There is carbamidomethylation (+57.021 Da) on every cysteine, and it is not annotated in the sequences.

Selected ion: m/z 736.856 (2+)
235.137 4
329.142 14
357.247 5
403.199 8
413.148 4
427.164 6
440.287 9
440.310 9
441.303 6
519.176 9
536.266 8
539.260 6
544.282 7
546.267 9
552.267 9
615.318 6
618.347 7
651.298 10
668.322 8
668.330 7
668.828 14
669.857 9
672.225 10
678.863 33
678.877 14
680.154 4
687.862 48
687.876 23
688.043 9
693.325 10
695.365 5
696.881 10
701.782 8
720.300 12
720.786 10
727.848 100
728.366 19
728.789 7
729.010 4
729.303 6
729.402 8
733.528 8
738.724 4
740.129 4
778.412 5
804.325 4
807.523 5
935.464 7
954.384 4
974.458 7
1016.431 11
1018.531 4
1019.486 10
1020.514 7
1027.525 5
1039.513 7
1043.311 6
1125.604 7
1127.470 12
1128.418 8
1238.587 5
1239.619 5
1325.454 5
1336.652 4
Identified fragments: 357.247 y(3); 1238.587 y(10); 668.322 y(11)++; 693.325 b(6); 935.464 b(8); 440.287 y(4)-H3PO4; 1027.525 y(9)-H3PO4; 546.267 b(5)-H2O; 687.862 parent-H3PO4++; 727.848 parent-H2O++
Best match: HPISEELET[Phospho]PIK (0.90); HPIS[Phospho]EELETPIK (0.10)
Same sequence; the site is what is uncertain.
Elemental formula: C62H102N15O24P
Backbone bonds with an ion: 5 of 11
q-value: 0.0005
Protein match: DNA topoisomerase 2-binding protein 1 (TOPBP1, Q92547)
Protein positions: 1213-1224
Organism: Homo sapiens
Order taken from the database: I3-E6, L7-E8, P10-K12

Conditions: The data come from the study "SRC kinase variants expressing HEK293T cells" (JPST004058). The sample analysed here came from Homo sapiens. For digestion, trypsin was used.